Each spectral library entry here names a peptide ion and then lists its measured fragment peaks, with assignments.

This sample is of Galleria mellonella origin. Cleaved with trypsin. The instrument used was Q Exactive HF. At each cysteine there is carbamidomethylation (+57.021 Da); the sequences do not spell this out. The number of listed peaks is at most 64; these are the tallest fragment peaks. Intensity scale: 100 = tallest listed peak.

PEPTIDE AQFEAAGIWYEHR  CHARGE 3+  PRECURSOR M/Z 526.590
200.104 46 b(2)
201.088 5 internal EA
201.124 12
203.122 17
213.161 14
217.136 5
226.119 8
231.115 16
233.166 5
235.145 5
249.124 33 internal FE-CO
249.161 12
254.114 6
259.108 8 internal FE-H2O
260.198 5
261.972 16
277.118 43 internal FE
285.193 8
292.168 5
295.152 7 y(2)-NH3
311.137 6
312.179 47 y(2)
329.147 5 internal EAAG
348.156 20 internal FEA
387.172 18 y(5)-NH3^2
388.149 9
395.688 11 y(5)^2
400.257 14
411.246 5
416.227 6
423.212 5 y(3)-H2O
441.223 22 y(3)
459.187 10 b(4)-NH3
476.215 5 b(4)
480.740 6 y(7)^2
501.245 7
516.254 5 y(8)^2
551.777 5 y(9)^2
585.342 9
586.261 5
587.247 9
604.285 58 y(4)
607.294 6 y(10)-H2O^2
641.344 10
691.314 10
737.367 12
747.862 5
773.345 6 y(5)-NH3
790.364 100 y(5)
794.392 16
805.202 7
808.405 9
829.395 6
865.431 8
870.463 9
875.501 28
903.444 15 y(6)
941.509 6
960.471 49 y(7)
962.470 7
1002.485 9
1031.511 30 y(8)
1033.319 6
1102.544 38 y(9)
Confidence: 99%

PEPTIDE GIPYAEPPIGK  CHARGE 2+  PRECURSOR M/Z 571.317
204.135 15 y(2)
205.098 33
215.140 5
217.082 9
226.119 29
233.129 51
233.166 4
249.161 4
250.119 74
259.141 5
261.124 19
261.973 4
262.122 6
273.134 5
276.167 28
292.129 4
301.129 10
307.144 12
308.197 9 internal PPI
332.162 11 internal PYA
361.189 5
378.181 12
383.230 9
389.183 6
405.210 6
414.272 9 y(4)
427.024 7
458.298 6
460.217 4
461.205 13 internal PYAE
486.264 23 y(9)^2
493.316 6
504.278 22
511.325 100 y(5)
515.079 4
523.164 8
558.263 6
561.301 4
564.263 12
604.699 5
619.308 19
622.354 8 y(6)-H2O
640.370 8 y(6)
660.218 5
660.718 6
663.330 6
699.733 4
711.405 43 y(7)
717.253 5
717.379 4
722.421 4
738.387 5
768.399 4
782.371 16
825.420 5 b(8)
868.419 4
874.470 33 y(8)
908.269 17
919.427 11
924.439 12
930.232 4
959.505 5
971.525 7 y(9)
1045.325 15
Confidence: 99%